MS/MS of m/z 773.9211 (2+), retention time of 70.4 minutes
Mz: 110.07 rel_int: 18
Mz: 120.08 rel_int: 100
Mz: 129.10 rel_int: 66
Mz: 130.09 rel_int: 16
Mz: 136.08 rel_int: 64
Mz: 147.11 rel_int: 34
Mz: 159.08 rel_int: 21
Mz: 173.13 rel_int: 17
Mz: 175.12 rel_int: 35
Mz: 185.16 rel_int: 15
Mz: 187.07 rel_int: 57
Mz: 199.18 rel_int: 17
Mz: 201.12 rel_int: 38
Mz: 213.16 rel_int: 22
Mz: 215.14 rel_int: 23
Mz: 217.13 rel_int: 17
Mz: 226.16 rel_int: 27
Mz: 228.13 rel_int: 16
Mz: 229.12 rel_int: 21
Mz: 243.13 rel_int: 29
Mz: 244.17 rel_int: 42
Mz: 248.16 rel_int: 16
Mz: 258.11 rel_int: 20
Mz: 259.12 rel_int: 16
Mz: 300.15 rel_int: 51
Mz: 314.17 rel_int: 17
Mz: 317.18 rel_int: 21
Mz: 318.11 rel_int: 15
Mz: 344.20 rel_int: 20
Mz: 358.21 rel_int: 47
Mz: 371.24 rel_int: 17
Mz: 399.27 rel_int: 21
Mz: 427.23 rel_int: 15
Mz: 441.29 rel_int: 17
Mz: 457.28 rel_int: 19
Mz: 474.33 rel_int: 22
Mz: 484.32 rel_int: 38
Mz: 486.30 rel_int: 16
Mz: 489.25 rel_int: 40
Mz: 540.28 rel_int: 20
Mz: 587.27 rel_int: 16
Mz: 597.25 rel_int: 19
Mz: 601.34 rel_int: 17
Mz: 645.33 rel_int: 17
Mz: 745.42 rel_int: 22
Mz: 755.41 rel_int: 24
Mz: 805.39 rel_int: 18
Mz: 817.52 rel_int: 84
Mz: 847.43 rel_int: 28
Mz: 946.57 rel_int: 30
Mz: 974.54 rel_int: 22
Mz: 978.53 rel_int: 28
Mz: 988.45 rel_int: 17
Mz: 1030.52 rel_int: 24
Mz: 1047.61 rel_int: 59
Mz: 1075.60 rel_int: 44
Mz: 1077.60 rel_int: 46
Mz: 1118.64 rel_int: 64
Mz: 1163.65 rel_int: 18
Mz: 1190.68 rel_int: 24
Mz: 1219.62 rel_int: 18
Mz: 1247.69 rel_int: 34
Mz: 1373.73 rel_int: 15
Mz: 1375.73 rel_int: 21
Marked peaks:
147.11  y_1
248.16  y_2
474.33  y_4
817.52  y_7
946.57  y_8
1047.61  y_9
1118.64  y_10
1247.69  y_11
187.07  b_2
300.15  b_3
129.10  y_1-18
130.09  y_1-17
159.08  a_2
314.17  internal ALE
344.20  internal PFV
457.28  internal PFVI
120.08  immonium F
Leading candidate: DALEATEPFVIITK, 99%
Modified residues: none
Molecular formula: C71H115N15O23
Error: -0.9 ppm
Intensity explained: 38%
Backbone bonds with an ion: 9 of 13
Residues whose order the peaks leave open: D1-A2, P8-V10

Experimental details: The digesting enzyme was trypsin. Acquisition instrument: Orbitrap Exploris 480.